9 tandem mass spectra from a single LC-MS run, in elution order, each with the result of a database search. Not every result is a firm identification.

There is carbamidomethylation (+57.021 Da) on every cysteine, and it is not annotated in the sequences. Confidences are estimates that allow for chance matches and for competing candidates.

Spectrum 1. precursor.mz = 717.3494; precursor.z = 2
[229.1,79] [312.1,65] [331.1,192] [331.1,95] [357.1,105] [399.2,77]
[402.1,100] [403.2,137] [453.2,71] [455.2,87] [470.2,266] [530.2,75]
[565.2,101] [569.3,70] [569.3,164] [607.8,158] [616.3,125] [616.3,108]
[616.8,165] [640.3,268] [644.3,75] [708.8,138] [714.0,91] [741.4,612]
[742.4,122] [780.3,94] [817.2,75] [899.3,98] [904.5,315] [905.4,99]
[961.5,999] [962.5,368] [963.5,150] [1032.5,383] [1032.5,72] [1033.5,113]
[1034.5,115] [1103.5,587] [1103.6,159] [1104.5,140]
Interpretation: MAQAAGYTAVASHR
How sure: almost certain
Other contenders: none in contention
Modifications: none | Calculated monoisotopic mass: 1432.6881 Da | Mass error: -2.7 ppm | Share of listed intensity explained: 69% | Bond coverage: 11 of 13 | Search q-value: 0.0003 | Protein match: phosphopyruvate hydratase (eno02, Q9LEK7) | Measured neutral mass: 1432.684 Da | Residues the ladder does not order: M1-A2, H13-R14
Annotated peaks:
[229.1,79](unassigned) [312.1,65](y2) [331.1,192](b3) [331.1,95](unassigned) [357.1,105](unassigned) [399.2,77](y3)
[402.1,100](b4) [403.2,137](unassigned) [453.2,71](y4-NH3) [455.2,87](b5-H2O) [470.2,266](y4) [530.2,75](b6)
[565.2,101](unassigned) [569.3,70](unassigned) [569.3,164](y5) [607.8,158](unassigned) [616.3,125](unassigned) [616.3,108](unassigned)
[616.8,165](y12++) [640.3,268](y6) [644.3,75](unassigned) [708.8,138](unassigned) [714.0,91](unassigned) [741.4,612](y7)
[742.4,122](y7 isotope) [780.3,94](unassigned) [817.2,75](unassigned) [899.3,98](unassigned) [904.5,315](y8) [905.4,99](y8 isotope)
[961.5,999](y9) [962.5,368](y9 isotope) [963.5,150](unassigned) [1032.5,383](y10) [1032.5,72](unassigned) [1033.5,113](unassigned)
[1034.5,115](unassigned) [1103.5,587](y11) [1103.6,159](unassigned) [1104.5,140](unassigned)

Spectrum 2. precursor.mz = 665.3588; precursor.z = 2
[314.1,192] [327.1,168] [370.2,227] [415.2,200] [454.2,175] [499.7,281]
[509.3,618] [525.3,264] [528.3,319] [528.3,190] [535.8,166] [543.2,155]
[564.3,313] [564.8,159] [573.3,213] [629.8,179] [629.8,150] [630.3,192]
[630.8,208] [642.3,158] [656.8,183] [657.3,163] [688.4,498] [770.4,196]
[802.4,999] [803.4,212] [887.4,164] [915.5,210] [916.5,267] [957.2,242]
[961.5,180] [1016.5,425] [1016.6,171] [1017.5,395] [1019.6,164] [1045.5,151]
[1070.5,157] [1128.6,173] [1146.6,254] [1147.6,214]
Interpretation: ALETLNYHQIK
How sure: almost certain
Other contenders: none in contention
Modifications: none | Calculated monoisotopic mass: 1328.7089 Da | Mass error: -4.4 ppm | Share of listed intensity explained: 56% | Bond coverage: 8 of 10 | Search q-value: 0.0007 | Protein match: Polyadenylate-binding protein (PABP1A, A0AA51UB21) | Measured neutral mass: 1328.703 Da | Residues the ladder does not order: H8-Q9, I10-K11
Annotated peaks:
[314.1,192](b3) [327.1,168](unassigned) [370.2,227](y3-H2O) [415.2,200](b4) [454.2,175](unassigned) [499.7,281](unassigned)
[509.3,618](y8++) [525.3,264](y4) [528.3,319](b5) [528.3,190](unassigned) [535.8,166](b9++) [543.2,155](unassigned)
[564.3,313](y9-H2O++) [564.8,159](unassigned) [573.3,213](y9++) [629.8,179](y10++) [629.8,150](unassigned) [630.3,192](unassigned)
[630.8,208](unassigned) [642.3,158](b6) [656.8,183](unassigned) [657.3,163](unassigned) [688.4,498](y5) [770.4,196](unassigned)
[802.4,999](y6) [803.4,212](y6 isotope) [887.4,164](unassigned) [915.5,210](y7) [916.5,267](unassigned) [957.2,242](unassigned)
[961.5,180](unassigned) [1016.5,425](y8) [1016.6,171](unassigned) [1017.5,395](unassigned) [1019.6,164](unassigned) [1045.5,151](unassigned)
[1070.5,157](b9) [1128.6,173](y9-NH3) [1146.6,254](unassigned) [1147.6,214](unassigned)

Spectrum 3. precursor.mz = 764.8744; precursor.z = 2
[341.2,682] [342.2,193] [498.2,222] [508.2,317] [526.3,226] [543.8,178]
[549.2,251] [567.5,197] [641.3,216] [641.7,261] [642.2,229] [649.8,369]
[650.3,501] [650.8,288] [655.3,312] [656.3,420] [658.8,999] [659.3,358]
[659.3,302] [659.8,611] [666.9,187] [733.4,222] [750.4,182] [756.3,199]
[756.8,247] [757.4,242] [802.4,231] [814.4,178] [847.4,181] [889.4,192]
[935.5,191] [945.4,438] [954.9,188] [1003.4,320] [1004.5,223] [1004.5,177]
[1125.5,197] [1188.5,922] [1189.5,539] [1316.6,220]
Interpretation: LVQGQNSFFM[Oxidation]DVK
How sure: almost certain
Other contenders: none in contention
Modifications: oxidation on M10 | Calculated monoisotopic mass: 1527.7392 Da | Mass error: -3.2 ppm | Share of listed intensity explained: 41% | Bond coverage: 7 of 12 | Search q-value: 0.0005 | Protein match: 40S small subunit ribosomal protein eS27 (A0A7L5NT12) | Measured neutral mass: 1527.734 Da | Residues the ladder does not order: L1-V2, G4-Q5, M10-K13
Annotated peaks:
[341.2,682](b3) [342.2,193](unassigned) [498.2,222](unassigned) [508.2,317](y4) [526.3,226](b5) [543.8,178](unassigned)
[549.2,251](unassigned) [567.5,197](unassigned) [641.3,216](unassigned) [641.7,261](unassigned) [642.2,229](unassigned) [649.8,369](unassigned)
[650.3,501](unassigned) [650.8,288](unassigned) [655.3,312](y5) [656.3,420](unassigned) [658.8,999](y11++) [659.3,358](unassigned)
[659.3,302](unassigned) [659.8,611](unassigned) [666.9,187](unassigned) [733.4,222](unassigned) [750.4,182](unassigned) [756.3,199](unassigned)
[756.8,247](precursor-NH3++) [757.4,242](unassigned) [802.4,231](y6) [814.4,178](unassigned) [847.4,181](unassigned) [889.4,192](y7)
[935.5,191](unassigned) [945.4,438](unassigned) [954.9,188](unassigned) [1003.4,320](y8) [1004.5,223](unassigned) [1004.5,177](unassigned)
[1125.5,197](unassigned) [1188.5,922](y10) [1189.5,539](y10 isotope) [1316.6,220](y11)

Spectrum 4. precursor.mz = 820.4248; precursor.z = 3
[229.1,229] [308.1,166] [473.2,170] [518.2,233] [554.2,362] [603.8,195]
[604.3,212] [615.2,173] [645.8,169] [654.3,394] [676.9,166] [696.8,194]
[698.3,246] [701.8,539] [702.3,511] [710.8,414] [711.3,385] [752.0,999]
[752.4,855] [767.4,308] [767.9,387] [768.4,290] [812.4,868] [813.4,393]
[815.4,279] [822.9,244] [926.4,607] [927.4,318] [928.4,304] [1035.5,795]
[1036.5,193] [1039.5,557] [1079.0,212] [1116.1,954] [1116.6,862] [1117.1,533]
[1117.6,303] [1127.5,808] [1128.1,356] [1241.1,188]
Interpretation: MGPDRPIPDQVTIINPK[GG]DEPL
How sure: highly likely
Other contenders: none in contention
Modifications: a diglycine remnant of ubiquitin on K17 | Calculated monoisotopic mass: 2458.2526 Da | Mass error: -0.0 ppm | Share of listed intensity explained: 46% | Bond coverage: 7 of 20 | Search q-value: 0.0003 | Protein match: 40S ribosomal protein S3 (A0A7L5NVN2) | Measured neutral mass: 2458.253 Da | Residues the ladder does not order: M1-Q10, T12-I13, P16-K17, D18-E19, P20-L21
Annotated peaks:
[229.1,229](y2) [308.1,166](unassigned) [473.2,170](y4) [518.2,233](unassigned) [554.2,362](b10++) [603.8,195](unassigned)
[604.3,212](b11++) [615.2,173](unassigned) [645.8,169](b12-NH3++ or b12-H2O++) [654.3,394](b6 or b12++) [676.9,166](y11++) [696.8,194](unassigned)
[698.3,246](y5-NH3) [701.8,539](b13-H2O++ or b18+++) [702.3,511](unassigned) [710.8,414](b13++) [711.3,385](unassigned) [752.0,999](unassigned)
[752.4,855](unassigned) [767.4,308](unassigned) [767.9,387](b14++) [768.4,290](unassigned) [812.4,868](y6) [813.4,393](y6 isotope)
[815.4,279](b15-H2O++) [822.9,244](unassigned) [926.4,607](y7) [927.4,318](y7 isotope) [928.4,304](unassigned) [1035.5,795](unassigned)
[1036.5,193](unassigned) [1039.5,557](y8) [1079.0,212](y18-NH3++ or y18-H2O++) [1116.1,954](b19++) [1116.6,862](unassigned) [1117.1,533](unassigned)
[1117.6,303](unassigned) [1127.5,808](unassigned) [1128.1,356](unassigned) [1241.1,188](unassigned)

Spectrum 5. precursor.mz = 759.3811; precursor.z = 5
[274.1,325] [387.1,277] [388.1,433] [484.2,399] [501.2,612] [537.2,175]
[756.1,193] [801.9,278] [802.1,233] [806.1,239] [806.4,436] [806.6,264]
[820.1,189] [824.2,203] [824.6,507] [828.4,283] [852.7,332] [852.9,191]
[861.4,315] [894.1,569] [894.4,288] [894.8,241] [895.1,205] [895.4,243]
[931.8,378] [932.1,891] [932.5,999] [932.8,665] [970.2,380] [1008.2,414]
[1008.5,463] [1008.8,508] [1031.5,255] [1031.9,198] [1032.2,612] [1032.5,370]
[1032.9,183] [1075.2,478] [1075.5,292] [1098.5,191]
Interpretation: SDANLAEADIIVVNGHEIKCIM[Oxidation]ATRNPEDLPWGK
How sure: highly likely
Other contenders: none in contention
Modifications: oxidation on M22 | Calculated monoisotopic mass: 3791.8611 Da | Mass error: +2.1 ppm | Share of listed intensity explained: 29% | Bond coverage: 8 of 33 | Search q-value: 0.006 | Protein match: Glyceraldehyde-3-phosphate dehydrogenase (gapC, Q43311) | Measured neutral mass: 3791.869 Da | Residues the ladder does not order: S1-A3, A6-E7, D9-I11, N14-C20, I21-K34
Annotated peaks:
[274.1,325](b3) [387.1,277](unassigned) [388.1,433](b4) [484.2,399](unassigned) [501.2,612](b5) [537.2,175](unassigned)
[756.1,193](precursor-H2O^5) [801.9,278](unassigned) [802.1,233](unassigned) [806.1,239](unassigned) [806.4,436](unassigned) [806.6,264](unassigned)
[820.1,189](unassigned) [824.2,203](unassigned) [824.6,507](unassigned) [828.4,283](y21+++) [852.7,332](unassigned) [852.9,191](unassigned)
[861.4,315](y22+++ or b24+++) [894.1,569](y23+++) [894.4,288](unassigned) [894.8,241](unassigned) [895.1,205](unassigned) [895.4,243](unassigned)
[931.8,378](b18++ or y24+++) [932.1,891](unassigned) [932.5,999](unassigned) [932.8,665](unassigned) [970.2,380](unassigned) [1008.2,414](y26+++)
[1008.5,463](unassigned) [1008.8,508](unassigned) [1031.5,255](y27+++) [1031.9,198](unassigned) [1032.2,612](unassigned) [1032.5,370](unassigned)
[1032.9,183](unassigned) [1075.2,478](unassigned) [1075.5,292](b20++) [1098.5,191](y29+++)

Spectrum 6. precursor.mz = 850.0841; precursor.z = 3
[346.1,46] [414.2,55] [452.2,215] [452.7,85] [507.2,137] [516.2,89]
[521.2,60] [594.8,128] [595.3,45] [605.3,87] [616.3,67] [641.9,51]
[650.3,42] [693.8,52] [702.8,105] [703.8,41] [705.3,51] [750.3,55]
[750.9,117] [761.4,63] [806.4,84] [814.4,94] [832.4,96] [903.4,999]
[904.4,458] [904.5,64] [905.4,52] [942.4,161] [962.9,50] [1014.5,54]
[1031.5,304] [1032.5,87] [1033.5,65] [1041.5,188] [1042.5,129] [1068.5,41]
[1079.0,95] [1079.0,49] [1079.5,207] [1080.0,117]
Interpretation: VNAETGEIAGVFESIQPSDTDLGAK
How sure: highly likely
Other contenders: none in contention
Modifications: none | Calculated monoisotopic mass: 2547.2340 Da | Mass error: -1.4 ppm | Share of listed intensity explained: 69% | Bond coverage: 11 of 24 | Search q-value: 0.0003 | Protein match: Oxygen-evolving enhancer protein 1, chloroplastic (PSBO, P46483) | Measured neutral mass: 2547.230 Da | Residues the ladder does not order: V1-E4, T5-I8, S18-K25
Annotated peaks:
[346.1,46](unassigned) [414.2,55](b4) [452.2,215](y9++) [452.7,85](unassigned) [507.2,137](unassigned) [516.2,89](y10++)
[521.2,60](unassigned) [594.8,128](b12++) [595.3,45](unassigned) [605.3,87](unassigned) [616.3,67](y12++) [641.9,51](unassigned)
[650.3,42](b13-H2O++) [693.8,52](b14-H2O++) [702.8,105](b14++) [703.8,41](unassigned) [705.3,51](unassigned) [750.3,55](b15-H2O++)
[750.9,117](unassigned) [761.4,63](unassigned) [806.4,84](y8) [814.4,94](b8) [832.4,96](y16++) [903.4,999](y9)
[904.4,458](y9 isotope) [904.5,64](unassigned) [905.4,52](unassigned) [942.4,161](b10) [962.9,50](unassigned) [1014.5,54](unassigned)
[1031.5,304](y10) [1032.5,87](y10 isotope) [1033.5,65](unassigned) [1041.5,188](b11) [1042.5,129](b11 isotope) [1068.5,41](y21++)
[1079.0,95](unassigned) [1079.0,49](unassigned) [1079.5,207](unassigned) [1080.0,117](unassigned)

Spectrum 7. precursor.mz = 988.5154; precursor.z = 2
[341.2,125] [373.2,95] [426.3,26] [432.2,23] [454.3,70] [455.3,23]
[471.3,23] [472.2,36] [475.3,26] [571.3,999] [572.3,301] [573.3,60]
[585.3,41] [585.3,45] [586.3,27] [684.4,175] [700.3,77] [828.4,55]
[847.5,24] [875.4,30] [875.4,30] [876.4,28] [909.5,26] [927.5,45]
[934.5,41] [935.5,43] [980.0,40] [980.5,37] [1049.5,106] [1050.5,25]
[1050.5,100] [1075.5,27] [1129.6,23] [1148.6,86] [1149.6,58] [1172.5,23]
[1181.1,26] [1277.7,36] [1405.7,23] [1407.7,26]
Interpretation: ILNLMDQVDSYIPTPTR
How sure: almost certain
Other contenders: none in contention
Modifications: none | Calculated monoisotopic mass: 1975.0085 Da | Mass error: +3.9 ppm | Share of listed intensity explained: 79% | Bond coverage: 12 of 16 | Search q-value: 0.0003 | Protein match: Elongation factor Tu, chloroplastic (tufA, P02991) | Measured neutral mass: 1975.016 Da | Residues the ladder does not order: P13-T14, P15-R17
Annotated peaks:
[341.2,125](b3) [373.2,95](y3) [426.3,26](a4) [432.2,23](unassigned) [454.3,70](b4) [455.3,23](b4 isotope)
[471.3,23](unassigned) [472.2,36](unassigned) [475.3,26](unassigned) [571.3,999](y5) [572.3,301](y5 isotope) [573.3,60](unassigned)
[585.3,41](unassigned) [585.3,45](b5) [586.3,27](unassigned) [684.4,175](y6) [700.3,77](b6) [828.4,55](b7)
[847.5,24](y7) [875.4,30](unassigned) [875.4,30](y15++) [876.4,28](unassigned) [909.5,26](b8-H2O) [927.5,45](b8)
[934.5,41](y8) [935.5,43](unassigned) [980.0,40](unassigned) [980.5,37](unassigned) [1049.5,106](y9) [1050.5,25](y9 isotope)
[1050.5,100](unassigned) [1075.5,27](unassigned) [1129.6,23](b10) [1148.6,86](y10) [1149.6,58](y10 isotope) [1172.5,23](unassigned)
[1181.1,26](unassigned) [1277.7,36](unassigned) [1405.7,23](b12) [1407.7,26](unassigned)

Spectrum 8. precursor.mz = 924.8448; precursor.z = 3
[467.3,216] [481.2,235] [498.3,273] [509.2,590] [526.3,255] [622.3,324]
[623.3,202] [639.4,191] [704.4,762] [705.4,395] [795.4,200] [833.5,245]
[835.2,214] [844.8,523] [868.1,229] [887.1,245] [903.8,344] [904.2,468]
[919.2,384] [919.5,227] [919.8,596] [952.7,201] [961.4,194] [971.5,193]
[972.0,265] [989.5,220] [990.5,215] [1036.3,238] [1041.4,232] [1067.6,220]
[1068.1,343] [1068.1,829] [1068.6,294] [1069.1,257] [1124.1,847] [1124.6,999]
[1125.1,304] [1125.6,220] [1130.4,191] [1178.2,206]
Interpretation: IGANGILGVSM[Oxidation]AVCRAAALVKGVPLYR
How sure: about even
Other contenders: none in contention
Measured neutral mass: 2771.513 Da
Annotated peaks:
[467.3,216](unassigned) [481.2,235](unassigned) [498.3,273](a6) [509.2,590](b6-NH3) [526.3,255](b6) [622.3,324](b7-NH3)
[623.3,202](unassigned) [639.4,191](b7) [704.4,762](y6) [705.4,395](y6 isotope) [795.4,200](b9) [833.5,245](unassigned)
[835.2,214](unassigned) [844.8,523](y24+++) [868.1,229](unassigned) [887.1,245](unassigned) [903.8,344](unassigned) [904.2,468](unassigned)
[919.2,384](precursor-H2O+++) [919.5,227](unassigned) [919.8,596](unassigned) [952.7,201](unassigned) [961.4,194](unassigned) [971.5,193](b20++)
[972.0,265](unassigned) [989.5,220](y18++) [990.5,215](unassigned) [1036.3,238](unassigned) [1041.4,232](unassigned) [1067.6,220](unassigned)
[1068.1,343](unassigned) [1068.1,829](y20++) [1068.6,294](unassigned) [1069.1,257](unassigned) [1124.1,847](unassigned) [1124.6,999](y21++)
[1125.1,304](unassigned) [1125.6,220](unassigned) [1130.4,191](unassigned) [1178.2,206](unassigned)

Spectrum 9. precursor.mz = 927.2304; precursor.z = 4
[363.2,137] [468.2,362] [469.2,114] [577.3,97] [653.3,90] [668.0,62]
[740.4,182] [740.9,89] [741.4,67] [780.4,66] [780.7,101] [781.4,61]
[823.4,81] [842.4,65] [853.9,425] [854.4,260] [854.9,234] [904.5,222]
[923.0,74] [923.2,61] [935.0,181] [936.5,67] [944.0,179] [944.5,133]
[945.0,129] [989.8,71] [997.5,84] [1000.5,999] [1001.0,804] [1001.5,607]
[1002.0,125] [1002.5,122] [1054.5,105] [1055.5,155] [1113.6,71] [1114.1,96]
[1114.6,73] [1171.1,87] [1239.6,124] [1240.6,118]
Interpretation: SSEVFHSRLAM[Oxidation]LGVVGSLIPELQGQGAWYTLSEK
How sure: highly likely
Other contenders: none in contention
Modifications: oxidation on M11 | Calculated monoisotopic mass: 3704.8872 Da | Mass error: +1.4 ppm | Share of listed intensity explained: 46% | Bond coverage: 12 of 33 | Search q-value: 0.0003 | Measured neutral mass: 3704.892 Da | Residues the ladder does not order: S1-A10, M11-L18, P20-E21, A27-W28, T30-L31, S32-K34
Annotated peaks:
[363.2,137](y3) [468.2,362](unassigned) [469.2,114](unassigned) [577.3,97](y5) [653.3,90](unassigned) [668.0,62](unassigned)
[740.4,182](y6) [740.9,89](y13++) [741.4,67](unassigned) [780.4,66](unassigned) [780.7,101](b22+++) [781.4,61](unassigned)
[823.4,81](b23+++) [842.4,65](b24+++) [853.9,425](y15++) [854.4,260](unassigned) [854.9,234](unassigned) [904.5,222](unassigned)
[923.0,74](precursor-H2O++++) [923.2,61](unassigned) [935.0,181](b18-H2O++) [936.5,67](unassigned) [944.0,179](b18++) [944.5,133](unassigned)
[945.0,129](unassigned) [989.8,71](b28+++) [997.5,84](y8) [1000.5,999](b19++) [1001.0,804](unassigned) [1001.5,607](unassigned)
[1002.0,125](unassigned) [1002.5,122](unassigned) [1054.5,105](y9) [1055.5,155](unassigned) [1113.6,71](unassigned) [1114.1,96](b21++)
[1114.6,73](b10) [1171.1,87](unassigned) [1239.6,124](y11) [1240.6,118](y11 isotope)

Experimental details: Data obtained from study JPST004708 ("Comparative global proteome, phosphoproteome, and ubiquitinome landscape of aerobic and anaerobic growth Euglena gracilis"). The sample under study is from Euglena gracilis. Euglena gracilis cells were grown aerobically in nitrogen-free medium and then shifted to sealed, dark, non-shaken anaerobic incubation for 2 days, to study metabolic adaptation to anoxia. Global proteome, phosphoproteome and ubiquitome were profiled with three biological replicates per condition; these runs are the ubiquitinome (K-GG enriched) set. Enzymatic digestion was performed using trypsin. Fragment masses are of low resolution, good to about 0.5 m/z.